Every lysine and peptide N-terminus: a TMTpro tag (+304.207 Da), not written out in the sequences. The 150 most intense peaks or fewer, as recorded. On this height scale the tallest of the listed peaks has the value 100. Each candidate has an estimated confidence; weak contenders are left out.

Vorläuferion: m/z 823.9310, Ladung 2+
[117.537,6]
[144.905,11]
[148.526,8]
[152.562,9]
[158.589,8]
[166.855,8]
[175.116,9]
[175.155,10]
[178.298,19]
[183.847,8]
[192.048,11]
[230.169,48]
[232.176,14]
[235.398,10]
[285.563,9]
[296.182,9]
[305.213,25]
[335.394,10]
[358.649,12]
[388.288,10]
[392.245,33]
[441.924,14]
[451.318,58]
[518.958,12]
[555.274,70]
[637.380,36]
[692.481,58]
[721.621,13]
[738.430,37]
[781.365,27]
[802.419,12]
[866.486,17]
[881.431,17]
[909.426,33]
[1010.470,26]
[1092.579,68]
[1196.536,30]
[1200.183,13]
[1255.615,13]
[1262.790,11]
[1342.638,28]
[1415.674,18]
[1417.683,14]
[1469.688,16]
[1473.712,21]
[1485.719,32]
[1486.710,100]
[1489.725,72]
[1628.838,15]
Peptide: SM[Dioxidation]PEQTGEK
P(correct): 90%
Mods: dioxidation on M2
Elemental formula: C56[13C]14H117N13[15N]4O25S
Monoisotopic mass: 1645.8478 Da
Precursor mass error: -0.2 ppm
Cleavages seen: 6 of 8
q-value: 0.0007
Neutral mass: 1645.847 Da
Fragment assignments:
- cleaved tag, 305.21
- b1, 392.25
- y1, 451.32
- b2, 555.27
- y3, 637.38
- y4, 738.43
- b4, 781.37
- y5, 866.49
- a5, 881.43
- b5, 909.43
- b6, 1010.47
- y7, 1092.58
- b8, 1196.54
- y8, 1255.62

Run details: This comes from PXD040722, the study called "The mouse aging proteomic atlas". Material from Mus musculus was analysed. The sample: strain: C57BL/6J; genotype: wild type; mixed in run: ages 6, 15, 24 and 30 months. The protease here was trypsin. Analysis was carried out on Orbitrap Fusion Lumos.